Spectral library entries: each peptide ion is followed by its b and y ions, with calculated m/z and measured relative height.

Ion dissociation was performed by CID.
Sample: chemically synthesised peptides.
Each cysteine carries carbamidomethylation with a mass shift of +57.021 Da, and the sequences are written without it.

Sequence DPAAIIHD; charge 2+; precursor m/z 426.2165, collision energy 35
134.045 6 y1
213.087 26 b2
249.140 9 y4++
271.104 18 y2
284.124 50 b3
284.658 7 y5++
320.177 11 y6++
355.161 74 b4
359.698 50 b7++
368.703 40 y7++
384.188 52 y3
468.245 28 b5
497.272 100 y4
568.309 81 y5
581.329 13 b6
639.346 59 y6
718.388 20 b7
736.399 2 y7

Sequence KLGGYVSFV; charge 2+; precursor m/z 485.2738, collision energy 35
242.186 3 b2
265.155 29 y2
299.208 1 b3
352.187 23 y3
353.200 3 b7++
356.229 2 b4
426.734 21 b8++
451.255 14 y4
519.293 18 b5
614.318 2 y5
618.361 48 b6
705.393 42 b7
728.361 6 y7
852.461 100 b8

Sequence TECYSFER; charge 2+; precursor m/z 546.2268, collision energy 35
175.119 2 y1
231.098 26 b2
304.162 4 y2
391.128 10 b3
431.182 34 y6++
451.230 10 y3
495.703 3 y7++
538.262 26 y4
641.224 2 b5
701.325 36 y5
861.356 100 y6
917.335 2 b7

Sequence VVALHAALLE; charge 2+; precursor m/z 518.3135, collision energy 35
148.060 6 y1
199.144 15 b2
261.145 36 y2
270.181 4 b3
296.184 3 b6++
327.184 2 y6++
374.229 14 y3
383.265 2 b4
383.727 2 y7++
388.245 8 b8++
419.245 10 y8++
444.787 43 b9++
445.266 16 y4
468.779 8 y9++
591.361 4 b6
653.362 5 y6
662.398 32 b7
766.446 7 y7
775.482 81 b8
837.483 57 y8
888.567 100 b9
936.551 2 y9